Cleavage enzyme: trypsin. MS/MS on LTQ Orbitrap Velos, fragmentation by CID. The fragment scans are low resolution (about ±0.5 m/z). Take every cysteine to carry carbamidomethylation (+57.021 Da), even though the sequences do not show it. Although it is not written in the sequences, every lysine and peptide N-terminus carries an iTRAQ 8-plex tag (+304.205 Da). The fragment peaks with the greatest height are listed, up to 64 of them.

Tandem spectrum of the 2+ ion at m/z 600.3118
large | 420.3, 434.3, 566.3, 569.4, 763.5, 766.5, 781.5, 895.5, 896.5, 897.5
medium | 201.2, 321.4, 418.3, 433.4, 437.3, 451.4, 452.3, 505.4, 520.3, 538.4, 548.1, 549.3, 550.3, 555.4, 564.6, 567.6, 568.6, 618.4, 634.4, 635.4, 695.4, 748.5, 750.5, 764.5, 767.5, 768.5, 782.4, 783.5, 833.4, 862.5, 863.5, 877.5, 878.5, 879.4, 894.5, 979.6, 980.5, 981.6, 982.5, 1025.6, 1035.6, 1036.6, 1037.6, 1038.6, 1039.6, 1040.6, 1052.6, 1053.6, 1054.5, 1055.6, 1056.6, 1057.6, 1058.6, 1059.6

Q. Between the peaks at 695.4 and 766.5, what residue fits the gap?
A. The interval measures 71.1 and matches alanine (A), residue mass 71.0.

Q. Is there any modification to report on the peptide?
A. No, nothing to report.

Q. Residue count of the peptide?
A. 7 residues.

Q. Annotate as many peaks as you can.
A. y3 +VYR 437.3 | y4 +E 566.3 | y5 +E 695.4 | y6 +A 766.5 | b1 +E 434.3 | b2 +A 505.4 | b3 +E 634.4 | b4 +E 763.5 | b5 +V 862.5 | b6 +Y 1025.6 | y3-NH3 420.3 | b3 M+1 635.4 | b4 M+1 764.5 | y6 M+1 767.5 | b5 M+1 863.5

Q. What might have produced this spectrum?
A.
  EAEEVYR 0.99

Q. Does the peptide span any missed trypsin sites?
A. It has none.

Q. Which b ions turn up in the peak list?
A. b1, b2, b3, b4, b5 and b6.

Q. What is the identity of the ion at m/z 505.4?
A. The ion b2 accounts for m/z 505.4: the first 2 residues (EA), charge 1+.